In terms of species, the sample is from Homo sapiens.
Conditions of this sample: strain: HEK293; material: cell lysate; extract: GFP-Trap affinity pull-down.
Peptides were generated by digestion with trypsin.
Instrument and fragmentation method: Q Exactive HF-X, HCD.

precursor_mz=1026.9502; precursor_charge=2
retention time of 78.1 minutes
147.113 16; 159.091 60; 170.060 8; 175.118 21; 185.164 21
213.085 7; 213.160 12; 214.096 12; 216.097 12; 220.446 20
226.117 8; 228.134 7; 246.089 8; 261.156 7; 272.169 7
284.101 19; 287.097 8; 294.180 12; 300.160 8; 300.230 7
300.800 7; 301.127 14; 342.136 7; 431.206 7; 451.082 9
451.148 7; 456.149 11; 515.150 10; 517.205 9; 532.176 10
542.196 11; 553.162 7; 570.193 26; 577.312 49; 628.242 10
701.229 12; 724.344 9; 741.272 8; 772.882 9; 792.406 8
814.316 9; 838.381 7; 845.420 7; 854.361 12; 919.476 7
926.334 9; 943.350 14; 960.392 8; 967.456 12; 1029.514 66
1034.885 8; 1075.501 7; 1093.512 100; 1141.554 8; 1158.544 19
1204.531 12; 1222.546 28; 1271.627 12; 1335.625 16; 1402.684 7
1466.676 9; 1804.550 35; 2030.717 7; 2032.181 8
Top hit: WNGDNMLEPSANM(ox)PWFK (confidence 99%)
Mods: oxidation on M13
Error: -0.5 ppm
Explained intensity: 60%
Cleavage: one end was not made by the enzyme
Marked peaks:
147.113 16 <y(1)>; 159.091 60 <imm. W>; 170.060 8 <unassigned>; 175.118 21 <unassigned>; 185.164 21 <unassigned>
213.085 7 <unassigned>; 213.160 12 <unassigned>; 214.096 12 <unassigned>; 216.097 12 <unassigned>; 220.446 20 <unassigned>
226.117 8 <unassigned>; 228.134 7 <unassigned>; 246.089 8 <internal-NM>; 261.156 7 <unassigned>; 272.169 7 <unassigned>
284.101 19 <b(2)-NH3>; 287.097 8 <internal-NGD>; 294.180 12 <y(2)>; 300.160 8 <unassigned>; 300.230 7 <unassigned>
300.800 7 <unassigned>; 301.127 14 <b(2)>; 342.136 7 <unassigned>; 431.206 7 <internal-PWF>; 451.082 9 <unassigned>
451.148 7 <unassigned>; 456.149 11 <b(4)-NH3>; 515.150 10 <unassigned>; 517.205 9 <internal-PSANM(ox)>; 532.176 10 <unassigned>
542.196 11 <unassigned>; 553.162 7 <unassigned>; 570.193 26 <b(5)-NH3>; 577.312 49 <y(4)>; 628.242 10 <unassigned>
701.229 12 <b(6)-NH3>; 724.344 9 <y(5)>; 741.272 8 <unassigned>; 772.882 9 <unassigned>; 792.406 8 <unassigned>
814.316 9 <b(7)-NH3>; 838.381 7 <y(6)>; 845.420 7 <y(7)-CH4SO>; 854.361 12 <unassigned>; 919.476 7 <unassigned>
926.334 9 <unassigned>; 943.350 14 <b(8)-NH3>; 960.392 8 <b(8)>; 967.456 12 <unassigned>; 1029.514 66 <y(9)-CH4SO>
1034.885 8 <unassigned>; 1075.501 7 <y(9)-H2O>; 1093.512 100 <y(9)>; 1141.554 8 <unassigned>; 1158.544 19 <y(10)-CH4SO>
1204.531 12 <y(10)-H2O>; 1222.546 28 <y(10)>; 1271.627 12 <y(11)-CH4SO>; 1335.625 16 <y(11)>; 1402.684 7 <unassigned>
1466.676 9 <y(12)>; 1804.550 35 <unassigned>; 2030.717 7 <unassigned>; 2032.181 8 <unassigned>